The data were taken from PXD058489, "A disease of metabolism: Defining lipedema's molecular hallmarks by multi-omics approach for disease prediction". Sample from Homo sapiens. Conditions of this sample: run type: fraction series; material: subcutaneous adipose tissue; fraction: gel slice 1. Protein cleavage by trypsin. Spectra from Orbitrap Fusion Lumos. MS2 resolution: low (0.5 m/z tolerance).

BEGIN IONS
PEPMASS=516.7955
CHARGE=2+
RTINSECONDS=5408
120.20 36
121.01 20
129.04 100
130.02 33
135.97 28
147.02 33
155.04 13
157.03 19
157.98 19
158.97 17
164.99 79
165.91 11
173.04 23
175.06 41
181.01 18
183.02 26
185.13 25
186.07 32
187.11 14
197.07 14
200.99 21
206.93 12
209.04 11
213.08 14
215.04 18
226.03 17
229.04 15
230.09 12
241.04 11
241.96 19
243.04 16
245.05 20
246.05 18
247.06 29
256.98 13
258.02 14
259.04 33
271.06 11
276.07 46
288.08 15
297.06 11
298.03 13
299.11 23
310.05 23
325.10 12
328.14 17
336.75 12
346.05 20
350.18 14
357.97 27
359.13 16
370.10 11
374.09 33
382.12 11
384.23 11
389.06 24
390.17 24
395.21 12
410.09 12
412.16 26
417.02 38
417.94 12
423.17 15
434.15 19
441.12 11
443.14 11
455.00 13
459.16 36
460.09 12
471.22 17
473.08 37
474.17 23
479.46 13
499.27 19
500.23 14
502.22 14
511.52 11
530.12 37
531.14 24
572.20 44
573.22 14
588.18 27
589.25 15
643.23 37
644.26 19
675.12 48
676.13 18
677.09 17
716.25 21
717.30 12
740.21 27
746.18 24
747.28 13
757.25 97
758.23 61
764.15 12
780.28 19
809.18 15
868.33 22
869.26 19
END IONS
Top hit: FQASLPLTR
How sure: 65%
Runners-up: SLSREALQK with an M+1 precursor (5%)
Another sequence also explains some of the peaks.
Neutral mass: 1031.576 Da
Fragment ions for the first candidate:
mz,ion
157.03,y1-H2O
157.98,y1-NH3
175.06,y1
258.02,b2-H2O
259.04,b2-NH3 or y2-NH3
276.07,y2 or b2
434.15,b4
757.25,y7 or b7